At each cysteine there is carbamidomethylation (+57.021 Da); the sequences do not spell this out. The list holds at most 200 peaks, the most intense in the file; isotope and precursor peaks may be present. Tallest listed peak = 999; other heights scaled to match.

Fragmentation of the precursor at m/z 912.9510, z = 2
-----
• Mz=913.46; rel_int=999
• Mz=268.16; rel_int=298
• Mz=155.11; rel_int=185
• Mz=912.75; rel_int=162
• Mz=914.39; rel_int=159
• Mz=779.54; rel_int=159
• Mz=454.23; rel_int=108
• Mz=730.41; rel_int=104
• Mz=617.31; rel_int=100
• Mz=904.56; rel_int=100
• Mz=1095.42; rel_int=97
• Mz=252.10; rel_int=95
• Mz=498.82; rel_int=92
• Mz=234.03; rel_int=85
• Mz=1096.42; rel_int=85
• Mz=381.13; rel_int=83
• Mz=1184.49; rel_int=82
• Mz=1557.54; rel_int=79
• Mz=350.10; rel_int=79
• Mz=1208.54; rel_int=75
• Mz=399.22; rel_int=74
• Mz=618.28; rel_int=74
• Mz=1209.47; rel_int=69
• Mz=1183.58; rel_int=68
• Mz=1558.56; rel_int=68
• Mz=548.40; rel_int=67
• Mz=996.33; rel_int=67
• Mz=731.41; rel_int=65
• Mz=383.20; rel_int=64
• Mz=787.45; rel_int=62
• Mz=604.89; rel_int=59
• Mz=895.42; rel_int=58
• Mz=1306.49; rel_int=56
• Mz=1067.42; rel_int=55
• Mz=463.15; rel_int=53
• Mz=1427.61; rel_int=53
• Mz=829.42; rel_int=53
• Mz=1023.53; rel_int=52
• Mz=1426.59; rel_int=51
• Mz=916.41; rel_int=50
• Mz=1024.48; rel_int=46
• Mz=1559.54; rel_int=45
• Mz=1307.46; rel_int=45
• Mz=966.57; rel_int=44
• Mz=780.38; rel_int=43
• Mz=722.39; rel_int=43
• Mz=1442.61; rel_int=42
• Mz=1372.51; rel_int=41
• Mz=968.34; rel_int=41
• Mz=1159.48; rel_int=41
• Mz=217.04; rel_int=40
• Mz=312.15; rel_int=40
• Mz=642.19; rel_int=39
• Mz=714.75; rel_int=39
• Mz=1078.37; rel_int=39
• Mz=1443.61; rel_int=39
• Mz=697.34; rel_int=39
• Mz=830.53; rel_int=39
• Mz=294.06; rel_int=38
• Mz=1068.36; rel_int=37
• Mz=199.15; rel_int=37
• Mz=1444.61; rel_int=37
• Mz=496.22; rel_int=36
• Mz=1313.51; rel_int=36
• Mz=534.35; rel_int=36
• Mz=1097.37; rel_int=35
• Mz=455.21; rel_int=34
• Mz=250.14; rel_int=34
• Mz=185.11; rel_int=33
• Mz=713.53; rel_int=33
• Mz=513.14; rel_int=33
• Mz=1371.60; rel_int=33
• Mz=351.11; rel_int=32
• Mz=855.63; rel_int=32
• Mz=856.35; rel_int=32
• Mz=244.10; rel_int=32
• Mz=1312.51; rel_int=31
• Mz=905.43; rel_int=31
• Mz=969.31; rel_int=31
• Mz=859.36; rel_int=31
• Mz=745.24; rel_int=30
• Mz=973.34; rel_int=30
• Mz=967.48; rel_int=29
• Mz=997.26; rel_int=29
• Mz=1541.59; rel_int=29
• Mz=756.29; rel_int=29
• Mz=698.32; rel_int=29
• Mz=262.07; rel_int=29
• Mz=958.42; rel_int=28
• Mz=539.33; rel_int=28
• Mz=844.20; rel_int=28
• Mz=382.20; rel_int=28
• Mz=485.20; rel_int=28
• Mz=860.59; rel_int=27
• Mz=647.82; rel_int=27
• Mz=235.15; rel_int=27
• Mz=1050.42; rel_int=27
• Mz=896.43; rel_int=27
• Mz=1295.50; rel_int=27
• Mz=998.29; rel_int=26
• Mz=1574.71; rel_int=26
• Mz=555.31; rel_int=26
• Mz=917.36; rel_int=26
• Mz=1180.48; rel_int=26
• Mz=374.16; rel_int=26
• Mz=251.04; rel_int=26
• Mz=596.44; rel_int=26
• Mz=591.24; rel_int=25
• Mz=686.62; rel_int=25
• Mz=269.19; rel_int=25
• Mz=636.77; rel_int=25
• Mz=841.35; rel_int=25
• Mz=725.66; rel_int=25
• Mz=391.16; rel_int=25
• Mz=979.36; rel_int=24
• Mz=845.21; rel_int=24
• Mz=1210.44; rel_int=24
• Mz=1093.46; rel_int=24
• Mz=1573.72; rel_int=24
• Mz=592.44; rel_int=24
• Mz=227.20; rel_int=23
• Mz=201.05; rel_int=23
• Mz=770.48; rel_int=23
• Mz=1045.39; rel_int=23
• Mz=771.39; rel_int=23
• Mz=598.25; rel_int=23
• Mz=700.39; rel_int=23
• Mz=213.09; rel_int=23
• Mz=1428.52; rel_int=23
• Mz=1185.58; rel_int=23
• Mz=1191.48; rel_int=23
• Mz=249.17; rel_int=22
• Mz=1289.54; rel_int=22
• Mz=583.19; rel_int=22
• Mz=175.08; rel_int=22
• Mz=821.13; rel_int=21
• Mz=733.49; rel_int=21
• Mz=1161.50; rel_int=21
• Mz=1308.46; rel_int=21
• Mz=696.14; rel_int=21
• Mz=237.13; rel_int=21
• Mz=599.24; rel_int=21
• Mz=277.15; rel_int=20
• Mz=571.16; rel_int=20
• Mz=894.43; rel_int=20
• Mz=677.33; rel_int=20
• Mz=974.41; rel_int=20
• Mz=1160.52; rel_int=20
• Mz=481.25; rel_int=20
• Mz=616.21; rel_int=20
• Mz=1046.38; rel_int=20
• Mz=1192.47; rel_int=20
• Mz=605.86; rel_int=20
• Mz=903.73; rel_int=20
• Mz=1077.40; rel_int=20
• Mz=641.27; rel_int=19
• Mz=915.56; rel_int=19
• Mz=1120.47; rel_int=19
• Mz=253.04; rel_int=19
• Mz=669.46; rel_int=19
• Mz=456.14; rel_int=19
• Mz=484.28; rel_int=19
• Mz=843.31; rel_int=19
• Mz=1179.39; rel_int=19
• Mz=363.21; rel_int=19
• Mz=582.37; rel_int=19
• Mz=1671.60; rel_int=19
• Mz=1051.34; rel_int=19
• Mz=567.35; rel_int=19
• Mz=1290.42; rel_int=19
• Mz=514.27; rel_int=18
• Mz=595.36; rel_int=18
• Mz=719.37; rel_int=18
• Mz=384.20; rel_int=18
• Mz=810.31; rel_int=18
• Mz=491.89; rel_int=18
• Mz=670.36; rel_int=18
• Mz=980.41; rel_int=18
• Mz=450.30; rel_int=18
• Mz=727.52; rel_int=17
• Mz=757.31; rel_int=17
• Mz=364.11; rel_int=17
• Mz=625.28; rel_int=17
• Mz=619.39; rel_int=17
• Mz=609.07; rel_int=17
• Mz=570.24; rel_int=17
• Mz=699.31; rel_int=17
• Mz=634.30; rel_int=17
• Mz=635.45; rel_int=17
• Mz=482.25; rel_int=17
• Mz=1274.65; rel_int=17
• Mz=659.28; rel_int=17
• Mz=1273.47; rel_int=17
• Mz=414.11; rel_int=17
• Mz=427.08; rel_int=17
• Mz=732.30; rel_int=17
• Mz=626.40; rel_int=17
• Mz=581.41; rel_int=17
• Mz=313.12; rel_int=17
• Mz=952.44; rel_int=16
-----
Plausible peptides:
1) DK[Label:13C(6)15N(2)]FNECGHVLYADIK[Label:13C(6)15N(2)] (prob. 99%)
Molecular formula: C68[13C]12H121N17[15N]4O25S | Calculated mass: 1823.8847 Da | Precursor mass error: +1.5 ppm | Explained intensity: 34% | Protein: Heterogeneous nuclear ribonucleoprotein M (HNRNPM, P52272) | Protein positions: 671-685 | Protein's organism: Homo sapiens | Measured neutral mass: 1823.887 Da | Residues whose order the peaks leave open: none
Fragment assignments:
y1: 155.11
b2-H2O: 234.03
y2-H2O: 250.14
b2: 252.10
y2: 268.16
b3-H2O: 381.13
y3: 383.20
y3 M+1: 384.20
b3: 399.22
y4: 454.23
y4 M+1: 455.21
a4: 485.20
b4-NH3: 496.22
b8^2+: 498.82
b4: 513.14
y5: 617.31
b5-NH3: 625.28
b5: 642.19
y6: 730.41
b13^2+: 779.54
y13^2+: 787.45
y7: 829.42
b7-H2O: 841.35
y14^2+: 855.63
b7: 859.36
y8: 966.57
y8 M+1: 967.48
b8-NH3: 979.36
b8-NH3 M+1: 980.41
b8: 996.33
b8 M+1: 997.26
y9: 1023.53
b9-H2O: 1077.40
b9: 1095.42
b9 M+1: 1096.42
y10: 1183.58
b10-NH3: 1191.48
b10-NH3 M+1: 1192.47
b10: 1208.54
b10 M+1: 1209.47
y11: 1312.51
b11: 1371.60
y12: 1426.59
y12 M+1: 1427.61
b12: 1442.61
b12 M+1: 1443.61
y13: 1573.72
y13 M+1: 1574.71

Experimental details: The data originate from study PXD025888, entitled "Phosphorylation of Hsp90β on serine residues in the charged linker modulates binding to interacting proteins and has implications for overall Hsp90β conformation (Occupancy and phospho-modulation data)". Species: Homo sapiens. Spectra from Orbitrap Fusion. Low-resolution MS/MS; allow 0.5 m/z on fragment masses.